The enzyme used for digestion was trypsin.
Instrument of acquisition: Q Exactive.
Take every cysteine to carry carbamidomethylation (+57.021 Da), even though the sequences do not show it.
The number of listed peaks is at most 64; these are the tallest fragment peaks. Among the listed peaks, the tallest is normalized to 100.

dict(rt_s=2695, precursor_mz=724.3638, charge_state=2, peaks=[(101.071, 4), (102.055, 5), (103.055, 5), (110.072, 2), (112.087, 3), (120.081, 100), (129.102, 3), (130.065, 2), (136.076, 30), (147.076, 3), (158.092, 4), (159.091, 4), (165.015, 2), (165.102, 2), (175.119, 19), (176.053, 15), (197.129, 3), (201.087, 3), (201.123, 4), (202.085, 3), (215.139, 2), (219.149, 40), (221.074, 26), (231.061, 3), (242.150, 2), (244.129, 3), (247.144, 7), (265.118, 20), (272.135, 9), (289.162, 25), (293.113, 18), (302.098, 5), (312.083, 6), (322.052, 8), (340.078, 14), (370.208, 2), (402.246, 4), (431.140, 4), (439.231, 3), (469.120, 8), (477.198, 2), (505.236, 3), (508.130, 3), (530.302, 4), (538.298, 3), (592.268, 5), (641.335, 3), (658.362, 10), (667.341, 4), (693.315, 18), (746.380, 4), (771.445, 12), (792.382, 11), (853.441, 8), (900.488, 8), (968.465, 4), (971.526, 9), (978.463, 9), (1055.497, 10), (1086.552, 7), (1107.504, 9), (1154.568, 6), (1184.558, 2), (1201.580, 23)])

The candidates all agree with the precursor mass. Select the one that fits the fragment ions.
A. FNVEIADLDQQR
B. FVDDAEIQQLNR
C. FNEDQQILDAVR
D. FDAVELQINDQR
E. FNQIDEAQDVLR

Candidate B, FVDDAEIQQLNR. Number of matched b and y ions: 1 for A, 12 for B, 1 for C, 1 for D and 1 for E.

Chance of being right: 0.99
Annotated peaks: immonium Q at 101.071; immonium E at 102.055; immonium R-17 at 112.087; immonium F at 120.081; y1-17 at 158.092; y1 at 175.119; internal AE at 201.087; a2 at 219.149; internal DD at 231.061; internal IQ at 242.150; b2 at 247.144; y2-17 at 272.135; y2 at 289.162; internal DDA at 302.098; internal IQQ at 370.208; y3 at 402.246; internal DDAE at 431.140; b4 at 477.198; y4 at 530.302; y5-17 at 641.335; y5 at 658.362; y6 at 771.445; y7 at 900.488; y8 at 971.526; y9 at 1086.552; y10-17 at 1184.558; y10 at 1201.580